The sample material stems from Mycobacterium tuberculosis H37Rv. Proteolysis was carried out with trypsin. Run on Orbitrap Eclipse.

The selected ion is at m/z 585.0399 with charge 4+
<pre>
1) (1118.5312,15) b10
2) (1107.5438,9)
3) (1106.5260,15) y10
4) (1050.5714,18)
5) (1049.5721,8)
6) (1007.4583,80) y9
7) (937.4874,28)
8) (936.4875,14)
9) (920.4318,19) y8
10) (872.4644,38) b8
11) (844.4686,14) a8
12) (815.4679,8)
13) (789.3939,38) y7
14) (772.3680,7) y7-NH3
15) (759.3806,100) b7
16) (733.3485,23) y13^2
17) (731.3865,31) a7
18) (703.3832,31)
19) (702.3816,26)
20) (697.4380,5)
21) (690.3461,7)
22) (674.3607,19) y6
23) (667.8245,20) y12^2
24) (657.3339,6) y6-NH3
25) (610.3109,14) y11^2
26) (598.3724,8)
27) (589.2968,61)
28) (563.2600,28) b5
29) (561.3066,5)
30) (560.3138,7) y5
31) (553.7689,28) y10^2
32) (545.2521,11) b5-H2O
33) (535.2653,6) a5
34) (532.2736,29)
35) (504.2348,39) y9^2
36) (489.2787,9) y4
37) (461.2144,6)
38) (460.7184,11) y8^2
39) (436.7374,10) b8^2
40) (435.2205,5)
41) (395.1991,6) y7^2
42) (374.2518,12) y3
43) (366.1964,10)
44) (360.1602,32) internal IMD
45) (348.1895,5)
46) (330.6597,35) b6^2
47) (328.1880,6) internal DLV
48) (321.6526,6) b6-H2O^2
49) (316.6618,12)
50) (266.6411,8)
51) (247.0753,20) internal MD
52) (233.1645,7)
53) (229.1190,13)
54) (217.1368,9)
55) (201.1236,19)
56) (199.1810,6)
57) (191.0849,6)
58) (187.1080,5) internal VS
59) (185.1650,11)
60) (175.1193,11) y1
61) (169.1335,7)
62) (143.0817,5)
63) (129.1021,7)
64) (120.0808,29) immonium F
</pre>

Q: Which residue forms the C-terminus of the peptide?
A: Arginine, R.

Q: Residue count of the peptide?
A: The peptide has 21 residues.

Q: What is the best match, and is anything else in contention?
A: FRDGSPVIMDLVSMDNADAKR - confident, 99%
Likely also present: IDKGEFVFLIGPSGSGK [z=3] - b2 229.1190, y4 348.1895, y5 435.2205, y6 532.2736, y7 589.2968, b6 690.3461, y8 702.3816, y9 815.4679, b8 936.4875, b9 1049.5721